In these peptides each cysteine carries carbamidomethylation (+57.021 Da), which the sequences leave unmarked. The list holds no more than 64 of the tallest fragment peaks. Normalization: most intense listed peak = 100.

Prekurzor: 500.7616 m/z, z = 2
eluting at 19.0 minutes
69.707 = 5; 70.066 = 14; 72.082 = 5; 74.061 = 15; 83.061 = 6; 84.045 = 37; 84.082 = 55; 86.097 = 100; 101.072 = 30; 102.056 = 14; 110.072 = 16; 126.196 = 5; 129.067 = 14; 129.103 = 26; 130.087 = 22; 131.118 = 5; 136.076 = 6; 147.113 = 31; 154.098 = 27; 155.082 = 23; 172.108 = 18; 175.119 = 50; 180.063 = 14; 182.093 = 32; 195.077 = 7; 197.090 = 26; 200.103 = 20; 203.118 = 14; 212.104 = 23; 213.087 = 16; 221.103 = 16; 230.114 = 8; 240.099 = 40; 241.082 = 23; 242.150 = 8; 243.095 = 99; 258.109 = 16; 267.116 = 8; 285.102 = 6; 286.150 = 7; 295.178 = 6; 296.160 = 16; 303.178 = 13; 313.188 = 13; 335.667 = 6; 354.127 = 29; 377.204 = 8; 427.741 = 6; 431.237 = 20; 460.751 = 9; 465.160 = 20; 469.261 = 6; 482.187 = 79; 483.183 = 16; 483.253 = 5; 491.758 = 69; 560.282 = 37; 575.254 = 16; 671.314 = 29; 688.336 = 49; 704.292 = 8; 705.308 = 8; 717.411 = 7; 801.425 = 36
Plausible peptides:
1. QALQEQQR (0.99)
Modified residues: none | Molecular formula: C40H69N15O15 | Intensity explained: 42% | Backbone bonds with an ion: 6 of 7 | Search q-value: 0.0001 | Residues the ladder does not order: Q1-A2
Marked peaks: 84.045 immonium E-H2O | 86.097 immonium L/I | 101.072 a(1) | 102.056 immonium E | 172.108 a(2) | 175.119 y(1) | 182.093 b(2)-H2O | 200.103 b(2) | 286.150 y(2)-NH3 | 295.178 b(3)-H2O | 296.160 b(3)-NH3 | 303.178 y(2) | 313.188 b(3) | 335.667 y(5)-H2O++ | 431.237 y(3) | 491.758 precursor-H2O++ | 560.282 y(4) | 671.314 y(5)-NH3 | 688.336 y(5) | 801.425 y(6)

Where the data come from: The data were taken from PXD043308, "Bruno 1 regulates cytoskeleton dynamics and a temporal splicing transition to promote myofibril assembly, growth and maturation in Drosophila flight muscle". Organism(s): Drosophila melanogaster. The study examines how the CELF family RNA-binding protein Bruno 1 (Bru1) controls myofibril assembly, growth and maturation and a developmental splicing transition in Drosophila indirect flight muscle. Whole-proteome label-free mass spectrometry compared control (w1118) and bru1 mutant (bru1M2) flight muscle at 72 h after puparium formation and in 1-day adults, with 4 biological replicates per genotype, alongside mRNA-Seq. The sample: material: flight muscle. Proteins were digested with trypsin. Spectra from Q Exactive HF, fragmentation method HCD.